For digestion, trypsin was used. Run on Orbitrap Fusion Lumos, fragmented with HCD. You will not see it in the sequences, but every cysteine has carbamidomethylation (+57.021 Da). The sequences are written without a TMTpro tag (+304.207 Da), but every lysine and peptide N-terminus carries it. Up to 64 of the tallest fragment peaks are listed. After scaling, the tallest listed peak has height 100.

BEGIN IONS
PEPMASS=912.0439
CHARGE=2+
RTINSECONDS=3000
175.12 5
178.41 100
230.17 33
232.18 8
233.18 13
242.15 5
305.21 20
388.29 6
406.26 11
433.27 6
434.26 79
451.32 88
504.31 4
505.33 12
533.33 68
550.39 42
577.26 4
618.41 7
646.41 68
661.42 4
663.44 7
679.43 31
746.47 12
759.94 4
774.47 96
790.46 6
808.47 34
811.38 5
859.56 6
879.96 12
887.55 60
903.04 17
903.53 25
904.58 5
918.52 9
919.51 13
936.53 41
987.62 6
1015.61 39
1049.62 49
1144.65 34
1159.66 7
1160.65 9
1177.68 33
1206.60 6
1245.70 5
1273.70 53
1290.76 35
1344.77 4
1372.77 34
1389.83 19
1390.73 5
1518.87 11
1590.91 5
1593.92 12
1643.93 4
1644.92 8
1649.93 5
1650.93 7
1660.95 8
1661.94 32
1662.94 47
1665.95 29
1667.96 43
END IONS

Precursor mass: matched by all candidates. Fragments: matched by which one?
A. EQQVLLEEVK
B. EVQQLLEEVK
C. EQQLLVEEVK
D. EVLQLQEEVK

D - EVLQLQEEVK.

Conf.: 0.99
Fragment matches: [(451.32, "y1+"), (550.39, "y2+"), (679.43, "y3+"), (808.47, "y4+"), (936.53, "y5+"), (1049.62, "y6+"), (1177.68, "y7+"), (1290.76, "y8+"), (1389.83, "y9+"), (434.26, "b1+"), (533.33, "b2+"), (646.41, "b3+"), (774.47, "b4+"), (887.55, "b5+"), (1015.61, "b6+"), (1144.65, "b7+"), (1273.70, "b8+"), (1372.77, "b9+"), (661.42, "y3-H2O+"), (790.46, "y4-H2O+"), (918.52, "y5-H2O+"), (919.51, "y5-NH3+"), (1159.66, "y7-H2O+"), (1160.65, "y7-NH3+"), (406.26, "a1+"), (505.33, "a2+"), (618.41, "a3+"), (746.47, "a4+"), (859.56, "a5+"), (987.62, "a6+"), (1245.70, "a8+"), (1344.77, "a9+"), (903.04, "prec-H2O++"), (903.53, "prec-NH3++"), (242.15, "int(LQ)"), (305.21, "cleaved tag")]